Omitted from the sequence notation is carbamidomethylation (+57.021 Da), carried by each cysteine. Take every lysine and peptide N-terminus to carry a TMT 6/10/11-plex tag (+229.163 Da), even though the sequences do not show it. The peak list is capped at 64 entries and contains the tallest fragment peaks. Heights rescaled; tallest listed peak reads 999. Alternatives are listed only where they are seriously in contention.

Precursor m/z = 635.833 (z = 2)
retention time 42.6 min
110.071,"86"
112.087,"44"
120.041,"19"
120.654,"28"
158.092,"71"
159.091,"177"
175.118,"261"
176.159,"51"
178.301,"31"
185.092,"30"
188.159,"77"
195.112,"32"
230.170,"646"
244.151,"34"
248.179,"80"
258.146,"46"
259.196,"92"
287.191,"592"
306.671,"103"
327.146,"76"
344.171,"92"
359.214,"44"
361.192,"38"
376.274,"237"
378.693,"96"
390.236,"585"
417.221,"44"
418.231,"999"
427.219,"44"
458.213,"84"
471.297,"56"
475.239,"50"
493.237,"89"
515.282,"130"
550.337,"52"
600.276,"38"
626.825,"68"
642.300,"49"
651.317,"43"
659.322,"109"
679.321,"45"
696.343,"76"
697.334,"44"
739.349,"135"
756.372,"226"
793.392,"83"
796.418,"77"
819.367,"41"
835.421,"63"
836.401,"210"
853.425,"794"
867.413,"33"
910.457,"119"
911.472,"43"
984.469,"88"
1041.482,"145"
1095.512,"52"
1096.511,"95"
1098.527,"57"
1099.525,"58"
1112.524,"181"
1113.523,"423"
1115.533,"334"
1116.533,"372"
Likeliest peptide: GMPPPSNWR, almost certain
Chemical formula: C54[13C]4H88N15[15N]O14S
Calculated mass: 1269.6491 Da
Intensity explained: 66%
Cleavages seen: 7 of 8
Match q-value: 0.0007
Observed mass: 1269.651 Da
Residues whose order the peaks leave open: P5-S6
Marked peaks:
418.231,b2
853.425,y7
230.170,cleaved tag
287.191,b1
390.236,a2
175.118,y1
756.372,y6
836.401,y7-NH3
159.091,immonium W
739.349,y6-NH3
515.282,b3
910.457,b7
659.322,y5
378.693,y6 2+
344.171,y2-NH3
259.196,a1
493.237,PPPSN internal
984.469,y8
458.213,y3-NH3
796.418,b6
158.092,y1-NH3
626.825,precursor-H2O 2+
835.421,y7-H2O
475.239,y3
642.300,y5-NH3
679.321,PPPSNW internal
112.087,immonium R-NH3
427.219,y7 2+
361.192,y2
195.112,PP internal
185.092,PS internal

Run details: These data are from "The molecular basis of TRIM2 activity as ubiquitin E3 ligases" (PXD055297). Species listed for the study: Homo sapiens and Mus musculus. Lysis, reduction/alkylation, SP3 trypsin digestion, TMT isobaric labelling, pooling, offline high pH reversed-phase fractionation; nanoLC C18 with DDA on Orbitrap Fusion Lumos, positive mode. Experimental condition: method: TMT isobaric labelling, high pH reversed-phase fractionation, nanoLC-MS/MS DDA; fraction: fraction 11. The protein sample was treated with trypsin for digestion. Fragmentation technique: HCD.